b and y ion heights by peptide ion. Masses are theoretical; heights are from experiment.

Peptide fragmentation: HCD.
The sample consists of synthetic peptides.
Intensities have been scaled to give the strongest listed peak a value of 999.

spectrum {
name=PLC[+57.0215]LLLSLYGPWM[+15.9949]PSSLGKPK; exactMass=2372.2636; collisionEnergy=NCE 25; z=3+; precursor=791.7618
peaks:
> 147.113:274 "y1"
> 211.144:416 "b2"
> 244.166:254 "y2"
> 371.175:256 "b3"
> 407.245:203 "y8^2"
> 480.763:98 "y9^2"
> 484.259:241 "b4"
> 597.343:292 "b5"
> 622.329:613 "y11^2"
> 650.840:526 "y12^2"
> 710.427:434 "b6"
> 732.371:227 "y13^2"
> 797.459:247 "b7"
> 813.483:999 "y8"
> 832.429:302 "y15^2"
> 888.971:315 "y16^2"
> 945.513:511 "y17^2"
> 960.518:327 "y9"
> 1002.055:267 "y18^2"
> 1082.071:558 "y19^2"
> 1413.760:134 "b12"
}

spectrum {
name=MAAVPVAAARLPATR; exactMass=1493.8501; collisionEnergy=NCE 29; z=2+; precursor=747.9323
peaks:
> 175.119:456 "y1"
> 203.085:239 "b2"
> 274.122:999 "b3"
> 373.190:179 "b4"
> 444.257:91 "y4"
> 557.341:69 "y5"
> 561.841:829 "y11^2"
> 611.375:99 "y12^2"
> 646.893:185 "y13^2"
> 938.524:86 "b10"
> 1122.674:603 "y11"
> 1320.746:107 "b14"
}

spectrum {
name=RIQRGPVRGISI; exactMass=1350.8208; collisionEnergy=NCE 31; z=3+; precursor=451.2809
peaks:
> 132.102:750 "y1"
> 219.134:826 "y2"
> 270.192:148 "b2"
> 277.680:759 "b4^2"
> 306.190:151 "b5^2"
> 398.251:390 "b3"
> 541.825:164 "y10^2"
> 545.341:999 "y5"
> 598.367:371 "y11^2"
> 741.462:253 "y7"
> 798.483:539 "y8"
}